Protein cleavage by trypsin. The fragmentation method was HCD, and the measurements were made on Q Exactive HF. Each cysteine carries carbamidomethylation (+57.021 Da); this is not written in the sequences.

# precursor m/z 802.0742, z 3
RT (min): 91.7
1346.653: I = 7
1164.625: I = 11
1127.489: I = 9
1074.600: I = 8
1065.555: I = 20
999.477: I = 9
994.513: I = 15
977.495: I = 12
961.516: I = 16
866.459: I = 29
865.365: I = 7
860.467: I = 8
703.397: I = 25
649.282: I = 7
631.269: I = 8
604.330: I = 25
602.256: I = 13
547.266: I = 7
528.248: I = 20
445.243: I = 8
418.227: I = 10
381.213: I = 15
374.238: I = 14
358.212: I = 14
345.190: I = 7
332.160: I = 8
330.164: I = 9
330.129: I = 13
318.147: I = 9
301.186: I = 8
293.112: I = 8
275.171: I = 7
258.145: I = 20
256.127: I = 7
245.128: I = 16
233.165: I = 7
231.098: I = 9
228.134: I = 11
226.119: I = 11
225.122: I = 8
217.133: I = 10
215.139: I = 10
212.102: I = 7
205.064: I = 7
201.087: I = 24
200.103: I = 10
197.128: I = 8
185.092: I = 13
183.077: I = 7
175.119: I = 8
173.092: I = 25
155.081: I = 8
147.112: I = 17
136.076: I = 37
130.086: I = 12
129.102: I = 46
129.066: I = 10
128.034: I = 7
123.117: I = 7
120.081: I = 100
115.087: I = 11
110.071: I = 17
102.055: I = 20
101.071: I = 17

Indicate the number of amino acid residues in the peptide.
Its length is 21 residues.

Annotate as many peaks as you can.
147.112 y1 +K | 275.171 y2 +Q | 374.238 y3 +V | 604.330 y5 +TE | 703.397 y6 +V | 866.459 y7 +Y | 994.513 y8 +Q | 1065.555 y9 +A | 1164.625 y10 +V | 201.087 b2 +AE | 330.129 b3 +E | 649.282 b6 +FTA | 129.102 y1-18 | 130.086 y1-17 | 258.145 y2-17 | 977.495 y8-17 | 183.077 b2-18 | 631.269 b6-18 | 865.365 b8-18 | 173.092 a2 | 185.092 internal-SP | 200.103 internal-AQ | 217.133 internal-PF-28 | 228.134 internal-VQ | 231.098 internal-TE | 245.128 internal-PF | 330.164 internal-VTE | 332.160 internal-FSP | 358.212 internal-PFL | 445.243 internal-SPFL | 101.071 immonium Q | 102.055 immonium E | 120.081 immonium F | 136.076 immonium Y

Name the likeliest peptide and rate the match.
AEEFTAFSPFLVAQYVTEVQK
Posterior probability: 99%
Could also be: none

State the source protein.
URB2 ribosome biogenesis 2 homolog (S. cerevisiae) (Urb2, E9Q7L1), residues 1439 to 1459.

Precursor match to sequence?
Calculated m/z 802.0739 implies an error of +0.4 ppm.